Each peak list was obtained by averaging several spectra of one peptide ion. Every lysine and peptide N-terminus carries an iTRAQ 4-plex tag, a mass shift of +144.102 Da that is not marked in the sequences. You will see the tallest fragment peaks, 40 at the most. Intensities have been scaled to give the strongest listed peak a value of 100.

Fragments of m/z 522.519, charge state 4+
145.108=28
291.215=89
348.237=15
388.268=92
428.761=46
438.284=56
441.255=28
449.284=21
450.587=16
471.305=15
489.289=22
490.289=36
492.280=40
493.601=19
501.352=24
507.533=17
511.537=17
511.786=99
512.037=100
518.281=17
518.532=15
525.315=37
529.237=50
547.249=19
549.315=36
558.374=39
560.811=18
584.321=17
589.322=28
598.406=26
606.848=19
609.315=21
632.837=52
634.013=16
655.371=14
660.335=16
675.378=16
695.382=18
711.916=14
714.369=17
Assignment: EDGTIYSGHFQFNRK, 0.99
Modifications: only the fixed ones; Formula: C88[13C]6H139N25[15N]2O27; Calculated mass: 2086.0476 Da; Share of listed intensity explained: 28%
Ions assigned: y1 +K (291.22) | y6^2 (492.28) | y7^2 +H (560.81) | y8^2 +G (589.32) | y9^2 +S (632.84) | y10^2 +Y (714.37) | b4 (547.25) | b5 +I (660.34) | b4-H2O (529.24) | whole tag (145.11)

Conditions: Sample source (organism): Plasmodium falciparum. Fragmented using HCD.